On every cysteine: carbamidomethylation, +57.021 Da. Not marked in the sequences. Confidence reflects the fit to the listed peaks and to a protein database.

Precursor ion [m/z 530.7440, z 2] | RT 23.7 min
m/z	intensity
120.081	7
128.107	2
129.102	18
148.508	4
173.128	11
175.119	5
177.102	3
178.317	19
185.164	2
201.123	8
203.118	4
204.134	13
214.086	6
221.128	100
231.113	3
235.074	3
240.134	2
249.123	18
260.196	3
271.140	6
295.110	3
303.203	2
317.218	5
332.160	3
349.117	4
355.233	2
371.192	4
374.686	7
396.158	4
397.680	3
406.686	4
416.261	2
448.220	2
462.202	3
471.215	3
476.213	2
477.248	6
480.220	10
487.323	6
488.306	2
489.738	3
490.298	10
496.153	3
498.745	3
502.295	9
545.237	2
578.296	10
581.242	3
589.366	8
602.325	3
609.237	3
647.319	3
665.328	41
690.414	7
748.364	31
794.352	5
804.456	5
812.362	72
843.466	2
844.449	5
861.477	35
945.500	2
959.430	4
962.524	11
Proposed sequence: TFM[+15.9949]STCLKG
Confidence in the match: near certain
Other possibilities: none
Formula: C44H73N11O15S2; Monoisotopic mass: 1059.4729 Da; Mass error: +0.5 ppm; Intensity explained: 63%; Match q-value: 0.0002; Measured neutral mass: 1059.473 Da; Order not shown by the fragments: K8-G9
Peak assignments: 120.081 (immonium F), 204.134 (y2), 221.128 (a2), 231.113 (b2-H2O), 235.074 (int(M[+15.9949]S)), 249.123 (b2), 295.110 (int(FM[+15.9949])), 317.218 (y3), 332.160 (b3-CH4SO), 349.117 (int(STC)), 374.686 (y7-CH4SO++), 396.158 (b3), 397.680 (y7-H2O++), 406.686 (y7++), 448.220 (y8-CH4SO++), 462.202 (int(STCL)), 471.215 (y8-H2O++), 477.248 (y4), 480.220 (y8++), 496.153 (int(M[+15.9949]STC)), 498.745 (prec-CH4SO++), 578.296 (y5), 647.319 (y6-H2O), 665.328 (y6), 748.364 (y7-CH4SO), 794.352 (y7-H2O), 812.362 (y7), 959.430 (y8)
Another precursor seems to contribute: VTGNTVTITR (2+), giving 175.119 (y1), 201.123 (b2), 490.298 (y4), 589.366 (y5), 690.414 (y6), 804.456 (y7), 861.477 (y8), 962.524 (y9)

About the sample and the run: Sample details: organism: Homo sapiens; method: Orbitrap Fusion Lumos, trypsin digest, EThcD. Protein digestion was performed with trypsin. These are HCD spectra.